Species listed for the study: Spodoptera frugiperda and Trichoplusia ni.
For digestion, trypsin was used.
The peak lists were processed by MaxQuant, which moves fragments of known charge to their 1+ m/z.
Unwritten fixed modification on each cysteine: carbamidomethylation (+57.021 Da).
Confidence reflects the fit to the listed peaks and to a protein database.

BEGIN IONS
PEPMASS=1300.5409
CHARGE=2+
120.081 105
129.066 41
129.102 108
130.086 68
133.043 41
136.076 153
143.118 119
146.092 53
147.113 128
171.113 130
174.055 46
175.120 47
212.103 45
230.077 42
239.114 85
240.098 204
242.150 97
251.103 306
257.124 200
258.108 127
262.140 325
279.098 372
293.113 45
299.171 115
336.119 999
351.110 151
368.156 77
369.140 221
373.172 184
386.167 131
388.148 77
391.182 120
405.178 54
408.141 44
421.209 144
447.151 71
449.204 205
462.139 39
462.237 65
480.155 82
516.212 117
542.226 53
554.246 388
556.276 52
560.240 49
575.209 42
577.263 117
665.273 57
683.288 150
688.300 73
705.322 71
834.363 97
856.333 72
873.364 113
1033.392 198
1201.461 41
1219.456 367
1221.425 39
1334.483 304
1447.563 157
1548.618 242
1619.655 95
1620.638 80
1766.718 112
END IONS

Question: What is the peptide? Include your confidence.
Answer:
  DYGLQQEFATLDGECW[Trp->Kynurenin]EYEDK	very likely, 90%

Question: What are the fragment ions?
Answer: 120.081 [F immonium], 129.102 [y1-H2O], 130.086 [y1-NH3], 133.043 [C(cam) immonium], 136.076 [Y immonium], 143.118 [int(GL-CO)], 147.113 [y1], 171.113 [int(GL)], 240.098 [int(QE-H2O)], 242.150 [int(LQ)], 251.103 [a2], 257.124 [int(QQ)], 258.108 [int(QE)], 262.140 [y2], 279.098 [b2], 293.113 [int(EY)], 299.171 [int(GLQ)], 336.119 [b3], 351.110 [int(CW[Trp->Kynurenin])], 368.156 [int(QQE-H2O)], 373.172 [y3-H2O], 386.167 [int(QQE)], 391.182 [y3], 405.178 [int(QEF)], 408.141 [int(YED)], 421.209 [a4], 449.204 [b4], 462.237 [int(YGLQ)], 480.155 [int(ECW[Trp->Kynurenin])], 554.246 [y4], 560.240 [b5-NH3], 577.263 [b5], 665.273 [y5-H2O], 683.288 [y5], 688.300 [b6-NH3], 705.322 [b6], 834.363 [b7], 856.333 [y6-NH3], 873.364 [y6], 1033.392 [y7], 1219.456 [y9], 1334.483 [y10], 1447.563 [y11], 1548.618 [y12], 1619.655 [y13], 1766.718 [y14]

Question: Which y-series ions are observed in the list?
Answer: y1, y2, y3, y4, y5, y6, y7, y9, y10, y11, y12, y13 and y14.